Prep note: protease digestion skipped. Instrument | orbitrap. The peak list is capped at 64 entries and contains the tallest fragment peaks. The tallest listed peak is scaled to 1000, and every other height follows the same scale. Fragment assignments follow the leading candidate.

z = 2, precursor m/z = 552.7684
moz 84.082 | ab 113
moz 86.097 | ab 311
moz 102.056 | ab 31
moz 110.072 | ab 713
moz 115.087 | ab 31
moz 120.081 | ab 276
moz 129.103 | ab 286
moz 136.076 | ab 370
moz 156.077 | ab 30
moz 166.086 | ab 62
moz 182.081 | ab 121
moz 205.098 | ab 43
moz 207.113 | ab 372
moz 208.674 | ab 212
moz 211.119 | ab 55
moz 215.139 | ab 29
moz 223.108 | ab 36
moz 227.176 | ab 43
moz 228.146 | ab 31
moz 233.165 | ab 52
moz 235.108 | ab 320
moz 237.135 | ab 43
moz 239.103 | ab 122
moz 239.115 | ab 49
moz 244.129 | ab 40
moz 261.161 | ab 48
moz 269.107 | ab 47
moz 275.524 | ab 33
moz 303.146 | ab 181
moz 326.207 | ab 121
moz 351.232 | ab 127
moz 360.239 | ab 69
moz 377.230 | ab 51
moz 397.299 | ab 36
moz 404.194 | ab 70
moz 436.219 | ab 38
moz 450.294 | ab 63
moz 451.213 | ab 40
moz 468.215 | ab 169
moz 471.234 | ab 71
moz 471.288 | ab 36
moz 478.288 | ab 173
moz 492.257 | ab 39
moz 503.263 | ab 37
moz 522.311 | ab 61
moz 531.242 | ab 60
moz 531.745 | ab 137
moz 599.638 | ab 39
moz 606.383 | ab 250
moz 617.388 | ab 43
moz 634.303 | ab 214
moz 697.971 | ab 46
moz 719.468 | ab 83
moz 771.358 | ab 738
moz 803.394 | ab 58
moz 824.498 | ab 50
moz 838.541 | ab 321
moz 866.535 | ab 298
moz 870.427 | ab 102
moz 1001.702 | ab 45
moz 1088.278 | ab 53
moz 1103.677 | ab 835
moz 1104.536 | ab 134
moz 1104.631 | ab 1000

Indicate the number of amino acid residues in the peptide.
Number of residues: 9.

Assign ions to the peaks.
mz,ion
166.09,y1 +F
303.15,y2 +H
404.19,y3 +T
503.26,y4 +V
634.30,y5 +M
771.36,y6 +H
870.43,y7 +V
235.11,b2 +AY
471.23,b4 +VH
207.11,a2
1104.54,precursor
531.24,int YVHM
110.07,immonium H
120.08,immonium F
136.08,immonium Y

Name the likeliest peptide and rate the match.
AYVHMVTHF (99%)